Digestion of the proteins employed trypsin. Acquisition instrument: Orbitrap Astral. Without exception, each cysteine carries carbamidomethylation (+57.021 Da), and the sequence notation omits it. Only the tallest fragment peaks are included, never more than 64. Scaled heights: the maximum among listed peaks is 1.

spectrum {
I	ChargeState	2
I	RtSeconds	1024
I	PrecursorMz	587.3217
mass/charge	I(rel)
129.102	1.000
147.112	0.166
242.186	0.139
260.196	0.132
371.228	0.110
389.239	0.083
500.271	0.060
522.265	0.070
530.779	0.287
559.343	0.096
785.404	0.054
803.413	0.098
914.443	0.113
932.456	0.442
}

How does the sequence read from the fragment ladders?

The precursor is at m/z 587.3217, its charge is 2+, and its neutral mass is 1172.629 Da.

The y-ion series, read from the C-terminus, with a start of 19.018 (water plus a proton):
y1 147.112: +128.094 = K
y2 260.196: +113.084 = L/I
y3 389.239: +129.043 = E
y5 559.343: +170.104 = a gap that could be A + V, or G + L/I
y7 803.413: +244.070 = a gap that could be D + E, or M(+15.99) + P
y8 932.456: +129.043 = E
From the final y ion to the whole peptide (MH+): 241.18 = a gap that could be K + L/I

b ions read from the N-terminal end; the starting point is a proton (1.007):
b2 242.186: +241.179 = a gap that could be K + L/I
b3 371.228: +129.042 = E
b4 500.271: +129.043 = E
b? 785.404: +285.133 = a gap that could be E + R, or V + W
b? 914.443: +129.039 = E
(MH+ - H2O) less the final b ion: 241.18 = a gap that could be K + L/I

Joining the ladders at b 500.271 and y 559.343: 115.03 = D

So far the sequence reads [241.179 Da]EED[170.104 Da]ELK, with masses in place of the unread parts. L is written for L/I.

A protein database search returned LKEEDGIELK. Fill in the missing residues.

- LK: calculated 241.179, observed 241.179
- GI: calculated 170.106, observed 170.104
Whole peptide: calculated 1172.629 Da, measured 1172.629.

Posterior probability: 99%
Identified fragments: y1-H2O = 129.102 | y1 = 147.112 | b2 = 242.186 | y2 = 260.196 | b3 = 371.228 | y3 = 389.239 | b4 = 500.271 | y9-NH3++ = 522.265 | y9++ = 530.779 | y5 = 559.343 | b7 = 785.404 | y7 = 803.413 | b8 = 914.443 | y8 = 932.456